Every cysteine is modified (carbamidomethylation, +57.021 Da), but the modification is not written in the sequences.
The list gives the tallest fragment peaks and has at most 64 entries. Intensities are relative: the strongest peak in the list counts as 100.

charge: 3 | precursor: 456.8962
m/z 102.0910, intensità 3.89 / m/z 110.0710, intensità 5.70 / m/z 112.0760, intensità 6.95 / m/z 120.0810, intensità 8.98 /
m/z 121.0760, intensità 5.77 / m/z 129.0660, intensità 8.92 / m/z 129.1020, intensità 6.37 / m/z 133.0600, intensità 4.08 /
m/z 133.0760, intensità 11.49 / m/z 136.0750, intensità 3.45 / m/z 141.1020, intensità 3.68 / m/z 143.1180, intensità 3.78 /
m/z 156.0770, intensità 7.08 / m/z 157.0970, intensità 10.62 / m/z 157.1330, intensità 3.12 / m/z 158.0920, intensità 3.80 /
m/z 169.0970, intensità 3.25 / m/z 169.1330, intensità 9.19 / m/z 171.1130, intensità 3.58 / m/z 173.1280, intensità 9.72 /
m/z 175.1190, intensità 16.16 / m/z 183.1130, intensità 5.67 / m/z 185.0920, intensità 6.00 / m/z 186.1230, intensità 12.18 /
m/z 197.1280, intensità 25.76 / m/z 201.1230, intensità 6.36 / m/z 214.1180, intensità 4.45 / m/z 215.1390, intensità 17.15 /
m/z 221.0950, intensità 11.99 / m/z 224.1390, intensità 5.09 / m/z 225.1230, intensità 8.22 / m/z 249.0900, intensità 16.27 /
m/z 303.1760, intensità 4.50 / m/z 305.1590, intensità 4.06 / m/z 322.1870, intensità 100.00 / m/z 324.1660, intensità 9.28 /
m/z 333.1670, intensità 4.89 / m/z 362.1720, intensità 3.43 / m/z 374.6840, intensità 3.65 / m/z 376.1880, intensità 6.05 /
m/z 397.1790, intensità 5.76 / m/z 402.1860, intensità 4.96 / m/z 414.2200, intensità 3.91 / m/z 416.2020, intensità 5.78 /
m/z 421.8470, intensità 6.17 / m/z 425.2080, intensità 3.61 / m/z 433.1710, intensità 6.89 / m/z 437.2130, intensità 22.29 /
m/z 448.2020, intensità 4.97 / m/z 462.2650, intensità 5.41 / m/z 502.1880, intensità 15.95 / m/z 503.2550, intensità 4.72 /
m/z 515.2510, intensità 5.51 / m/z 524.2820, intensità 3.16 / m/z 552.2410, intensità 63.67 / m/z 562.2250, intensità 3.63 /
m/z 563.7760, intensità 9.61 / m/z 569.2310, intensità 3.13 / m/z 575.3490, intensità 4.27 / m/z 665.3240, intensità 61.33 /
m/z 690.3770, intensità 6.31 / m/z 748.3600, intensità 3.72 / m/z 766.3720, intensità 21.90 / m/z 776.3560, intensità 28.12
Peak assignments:
mz,ion
175.1190,y1
462.2650,y4
575.3490,y5
690.3770,y6
414.2200,y7^2
515.2510,y9^2
563.7760,y10^2
376.1880,y10^3
158.0920,y1-17
225.1230,b2-18
215.1390,a2
110.0710,H immonium
Assignment: EIPDSHDLSSLR (prob. 90%)
Chemical formula: C57H93N17O22
Theoretical neutral mass: 1367.6681 Da
Intensity explained: 13%
Backbone bonds with an ion: 7 of 11
Source protein: Acetyl-coenzyme A synthetase (acsA, P9WQD1)
Location: 370-381
Protein's organism: Mycobacterium tuberculosis

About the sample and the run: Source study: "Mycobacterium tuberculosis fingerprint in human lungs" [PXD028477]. Species listed for the study: Homo sapiens and Mycobacterium tuberculosis H37Rv. The sample: material: exhaled breath condensate; extract: total protein, trypsin digest. The digest was prepared with trypsin. Run on Q Exactive HF-X.